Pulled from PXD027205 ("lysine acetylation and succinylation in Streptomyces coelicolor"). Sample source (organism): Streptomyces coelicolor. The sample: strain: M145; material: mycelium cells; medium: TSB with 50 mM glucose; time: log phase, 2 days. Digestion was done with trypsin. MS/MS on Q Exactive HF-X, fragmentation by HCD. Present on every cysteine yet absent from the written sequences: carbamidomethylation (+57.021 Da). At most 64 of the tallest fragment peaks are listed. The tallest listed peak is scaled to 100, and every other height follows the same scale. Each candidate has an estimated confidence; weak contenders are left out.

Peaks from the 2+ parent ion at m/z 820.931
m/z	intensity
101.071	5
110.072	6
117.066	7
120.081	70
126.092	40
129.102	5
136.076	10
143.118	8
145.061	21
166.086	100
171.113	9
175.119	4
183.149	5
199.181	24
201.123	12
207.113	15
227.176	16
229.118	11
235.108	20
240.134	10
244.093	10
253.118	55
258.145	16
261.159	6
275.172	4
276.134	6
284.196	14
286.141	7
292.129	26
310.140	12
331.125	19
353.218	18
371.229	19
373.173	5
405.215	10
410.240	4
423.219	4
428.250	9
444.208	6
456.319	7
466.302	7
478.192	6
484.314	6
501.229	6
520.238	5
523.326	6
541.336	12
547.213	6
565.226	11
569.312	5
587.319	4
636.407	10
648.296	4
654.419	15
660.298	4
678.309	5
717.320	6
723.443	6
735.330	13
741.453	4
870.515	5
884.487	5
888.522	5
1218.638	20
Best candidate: LLGSLK[Acetyl]SFSGADLGSF (almost certain)
Chemical formula: C75H117N17O24
Explained intensity: 81%
Bond coverage: 11 of 15
Protein: Probable acetyl-CoA acetyltransferase (SCO5399, Q9L2C1)
Protein positions: 23-38
Protein's organism: Streptomyces coelicolor
Precursor neutral mass: 1639.847 Da
Peptide ends: one end was not made by the enzyme
Order taken from the database: S9-D12
Fragment assignments:
- y(1), 166.09
- y(2), 253.12
- y(3), 310.14
- b(2), 227.18
- b(3), 284.20
- b(4), 371.23
- b(5), 484.31
- b(6), 654.42
- b(7), 741.45
- b(8), 888.52
- b(12), 1218.64
- y(2)-H2O, 235.11
- y(3)-H2O, 292.13
- y(4)-H2O, 405.22
- y(5)-H2O, 520.24
- y(7)-H2O, 648.30
- y(8)-H2O, 735.33
- b(4)-H2O, 353.22
- b(5)-H2O, 466.30
- b(6)-H2O, 636.41
- b(7)-H2O, 723.44
- b(8)-H2O, 870.52
- a(2), 199.18
- a(5), 456.32
- internal-GS-CO, 117.07
- internal-GS, 145.06
- internal-LG, 171.11
- internal-SL, 201.12
- internal-DL, 229.12
- internal-K[Acetyl]S-H2O, 240.13
- internal-GAD, 244.09
- internal-K[Acetyl]S, 258.15
- internal-DLG, 286.14
- internal-SGAD, 331.13
- internal-DLGS, 373.17
- internal-GSLK[Acetyl], 428.25
- immonium F, 120.08
- immonium K(ac)-NH3, 126.09
- immonium K(ac), 143.12